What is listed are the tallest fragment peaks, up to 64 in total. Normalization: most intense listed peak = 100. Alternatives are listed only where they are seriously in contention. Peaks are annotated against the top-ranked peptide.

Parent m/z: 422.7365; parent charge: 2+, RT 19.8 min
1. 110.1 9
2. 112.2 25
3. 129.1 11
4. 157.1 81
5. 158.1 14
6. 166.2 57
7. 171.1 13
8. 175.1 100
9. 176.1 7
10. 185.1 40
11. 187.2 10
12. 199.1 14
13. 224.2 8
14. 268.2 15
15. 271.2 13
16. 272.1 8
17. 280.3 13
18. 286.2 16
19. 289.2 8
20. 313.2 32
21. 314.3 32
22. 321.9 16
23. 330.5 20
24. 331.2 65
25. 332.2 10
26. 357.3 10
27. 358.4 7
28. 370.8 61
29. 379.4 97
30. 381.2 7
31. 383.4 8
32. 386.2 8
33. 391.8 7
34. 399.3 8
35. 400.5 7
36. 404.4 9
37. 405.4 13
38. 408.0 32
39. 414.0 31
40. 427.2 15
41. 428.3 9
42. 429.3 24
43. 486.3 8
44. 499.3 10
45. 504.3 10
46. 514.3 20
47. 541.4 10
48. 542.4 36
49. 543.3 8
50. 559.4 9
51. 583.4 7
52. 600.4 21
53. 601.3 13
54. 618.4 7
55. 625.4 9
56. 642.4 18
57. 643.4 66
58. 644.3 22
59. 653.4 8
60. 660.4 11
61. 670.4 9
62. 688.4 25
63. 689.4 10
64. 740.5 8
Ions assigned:
- 175.1: y1 +R
- 331.2: y2 +R
- 559.4: y4 +ID
- 280.3: y4²⁺
- 660.4: y5 +T
- 379.4: y6²⁺ +P
- 185.1: b2 +SP
- 286.2: b3 +T
- 399.3: b4 +I
- 514.3: b5 +D
- 670.4: b6 +R
- 313.2: y2-H2O
- 429.3: y3-NH3
- 541.4: y4-H2O
- 740.5: y6-NH3
- 268.2: b3-H2O
- 381.2: b4-H2O
- 653.4: b6-NH3
- 157.1: a2
- 486.3: a5
- 642.4: y5-H2O or a6
- 414.0: precursor-H2O²⁺
Proposed sequence: SPTIDRR
Confidence: very high
Other candidates: none close
Chemical formula: C34H61N13O12 | Monoisotopic mass: 843.4563 Da | Precursor mass error: +2.6 ppm | Intensity explained: 47% | Backbone bonds with an ion: 6 of 6 | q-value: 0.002 | Observed mass: 843.458 Da | Order taken from the database: none

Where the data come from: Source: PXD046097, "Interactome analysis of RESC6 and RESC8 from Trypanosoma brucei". The sample analysed here came from Trypanosoma brucei. Sample details: strain: procyclic form 29-13; material: mitochondrial extract; extract: streptavidin pulldown of biotinylated proteins; genotype: RESC6-TurboID, RESC14 RNAi. Digested with trypsin. Peptides were fragmented with HCD and the spectra were recorded on Orbitrap Fusion Lumos. Fragment tolerance: 0.5 m/z.